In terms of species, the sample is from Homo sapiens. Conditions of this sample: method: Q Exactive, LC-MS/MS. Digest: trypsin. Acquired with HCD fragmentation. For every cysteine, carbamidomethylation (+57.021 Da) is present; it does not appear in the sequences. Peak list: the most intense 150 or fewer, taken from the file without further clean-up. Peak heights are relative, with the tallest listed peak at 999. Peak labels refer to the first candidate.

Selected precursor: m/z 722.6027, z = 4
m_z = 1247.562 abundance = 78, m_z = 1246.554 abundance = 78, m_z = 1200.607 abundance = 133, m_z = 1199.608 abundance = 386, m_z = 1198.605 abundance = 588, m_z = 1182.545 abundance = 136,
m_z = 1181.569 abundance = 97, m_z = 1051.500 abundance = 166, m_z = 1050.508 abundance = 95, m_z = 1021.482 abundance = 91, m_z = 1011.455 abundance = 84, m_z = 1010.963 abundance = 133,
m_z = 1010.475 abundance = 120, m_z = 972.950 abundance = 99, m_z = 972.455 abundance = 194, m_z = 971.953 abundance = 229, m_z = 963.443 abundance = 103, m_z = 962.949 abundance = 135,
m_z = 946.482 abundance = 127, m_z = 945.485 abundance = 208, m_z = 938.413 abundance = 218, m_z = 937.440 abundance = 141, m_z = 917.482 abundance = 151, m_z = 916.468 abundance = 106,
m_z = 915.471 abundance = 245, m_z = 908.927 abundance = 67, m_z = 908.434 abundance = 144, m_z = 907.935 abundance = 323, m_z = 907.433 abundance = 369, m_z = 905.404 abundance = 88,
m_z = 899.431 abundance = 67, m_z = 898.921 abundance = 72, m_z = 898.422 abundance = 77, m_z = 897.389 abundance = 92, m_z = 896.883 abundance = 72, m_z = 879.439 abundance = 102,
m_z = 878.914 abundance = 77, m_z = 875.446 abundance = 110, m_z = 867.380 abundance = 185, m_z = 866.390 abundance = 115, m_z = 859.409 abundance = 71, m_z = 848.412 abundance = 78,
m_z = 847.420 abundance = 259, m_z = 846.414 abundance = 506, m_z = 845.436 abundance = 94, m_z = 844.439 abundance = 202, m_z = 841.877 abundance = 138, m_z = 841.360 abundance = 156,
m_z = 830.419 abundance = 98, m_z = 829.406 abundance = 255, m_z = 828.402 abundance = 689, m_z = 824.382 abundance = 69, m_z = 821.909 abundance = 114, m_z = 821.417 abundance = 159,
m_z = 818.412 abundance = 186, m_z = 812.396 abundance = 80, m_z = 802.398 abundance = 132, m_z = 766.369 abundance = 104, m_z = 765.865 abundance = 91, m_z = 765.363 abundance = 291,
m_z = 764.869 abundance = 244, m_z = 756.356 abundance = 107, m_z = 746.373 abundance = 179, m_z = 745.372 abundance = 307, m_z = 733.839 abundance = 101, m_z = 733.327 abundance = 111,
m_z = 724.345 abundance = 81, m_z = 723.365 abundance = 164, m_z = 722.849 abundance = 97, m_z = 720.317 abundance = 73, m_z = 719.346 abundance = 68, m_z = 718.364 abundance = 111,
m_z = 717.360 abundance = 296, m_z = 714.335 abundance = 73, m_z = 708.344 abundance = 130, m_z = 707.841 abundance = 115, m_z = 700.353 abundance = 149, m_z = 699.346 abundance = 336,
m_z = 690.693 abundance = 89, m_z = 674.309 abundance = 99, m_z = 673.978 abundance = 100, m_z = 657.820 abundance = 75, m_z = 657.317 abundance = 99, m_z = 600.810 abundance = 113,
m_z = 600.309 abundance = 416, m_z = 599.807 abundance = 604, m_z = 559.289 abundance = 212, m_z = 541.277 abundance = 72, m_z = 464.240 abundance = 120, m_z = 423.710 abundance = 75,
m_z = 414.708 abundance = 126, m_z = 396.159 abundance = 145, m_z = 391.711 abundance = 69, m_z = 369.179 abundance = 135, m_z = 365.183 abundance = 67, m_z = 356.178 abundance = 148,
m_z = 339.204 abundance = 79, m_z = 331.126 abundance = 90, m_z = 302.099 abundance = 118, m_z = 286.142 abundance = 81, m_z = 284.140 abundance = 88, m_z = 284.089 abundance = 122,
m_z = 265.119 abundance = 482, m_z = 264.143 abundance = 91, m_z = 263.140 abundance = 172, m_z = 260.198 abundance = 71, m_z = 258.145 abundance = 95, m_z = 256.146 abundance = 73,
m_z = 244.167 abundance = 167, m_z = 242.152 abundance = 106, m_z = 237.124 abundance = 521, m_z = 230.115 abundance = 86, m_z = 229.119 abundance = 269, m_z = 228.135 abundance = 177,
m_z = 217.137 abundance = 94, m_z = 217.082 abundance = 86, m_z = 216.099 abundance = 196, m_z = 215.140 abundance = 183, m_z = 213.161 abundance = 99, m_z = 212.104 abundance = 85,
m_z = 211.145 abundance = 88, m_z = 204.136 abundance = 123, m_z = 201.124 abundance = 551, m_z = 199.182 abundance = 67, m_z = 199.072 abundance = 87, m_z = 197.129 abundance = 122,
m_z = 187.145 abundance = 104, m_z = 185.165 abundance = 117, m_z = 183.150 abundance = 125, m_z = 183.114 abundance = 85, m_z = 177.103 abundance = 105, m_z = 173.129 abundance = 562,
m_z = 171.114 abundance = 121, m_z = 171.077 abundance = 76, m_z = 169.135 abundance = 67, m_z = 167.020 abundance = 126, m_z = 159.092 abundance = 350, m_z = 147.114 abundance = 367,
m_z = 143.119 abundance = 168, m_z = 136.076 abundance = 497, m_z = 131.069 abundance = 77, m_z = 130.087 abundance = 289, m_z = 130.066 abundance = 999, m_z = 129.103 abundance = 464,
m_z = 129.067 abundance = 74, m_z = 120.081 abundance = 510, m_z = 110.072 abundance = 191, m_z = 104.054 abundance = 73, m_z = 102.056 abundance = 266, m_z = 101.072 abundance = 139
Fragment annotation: y1 +K (147.114); y2 +G (204.136); y6³⁺ (263.140); y7 +G (844.439); y8 +A (915.471); y10 +PW (1198.605); y10²⁺ (599.807); y11²⁺ +D (657.317); y12²⁺ +T (707.841); y13²⁺ +N (764.869); y14²⁺ +I (821.417); y15²⁺ +D (878.914); y16²⁺ +G (907.433); y17²⁺ +E (971.953); y18²⁺ +V (1021.482); b5 (559.289); b6 +W (745.372); b7 +T (846.414); b7²⁺ (423.710); b8 +V (945.485); b11 +EGD (1246.554); y1-H2O (129.103); y1-NH3 (130.087); y10-NH3 (1181.569); y13-NH3²⁺ (756.356); y14-H2O²⁺ (812.396); y16-H2O²⁺ (898.422); y17-H2O²⁺ (962.949); b5-H2O (541.277); b7-H2O (828.402); b7-H2O²⁺ (414.708); b8-H2O²⁺ (464.240); a8 (917.482); internal EGD-H2O (284.089); internal VEG (286.142); internal EGD (302.099); internal NTD (331.126); E immonium (102.056); Y immonium (136.076); W immonium (159.092); y10²⁺ M+1 (600.309); y10²⁺ M+2 (600.810); y11²⁺ M+1 (657.820); y12²⁺ M+1 (708.344); b6 M+1 (746.373); b7-H2O M+1 (829.406); y7 M+1 (845.436); b7 M+1 (847.420); y16-H2O²⁺ M+1 (898.921); y16²⁺ M+1 (907.935); y16²⁺ M+2 (908.434); y8 M+1 (916.468); b8 M+1 (946.482); y17-H2O²⁺ M+1 (963.443); y17²⁺ M+1 (972.455); y17²⁺ M+2 (972.950); y10 M+1 (1199.608); y10 M+2 (1200.607); b11 M+1 (1247.562)
Match: REVSSWTVEGDINTDPWAGYRYTGK
P(correct): 0.99
Mods: none
Formula: C128H187N35O42
Precursor error: +8.4 ppm
Intensity explained: 47%
Backbone bonds with an ion: 16 of 24
Species: Homo sapiens
Observed mass: 2886.382 Da
Order not shown by the fragments: R1-S5, P16-W17, Y20-T23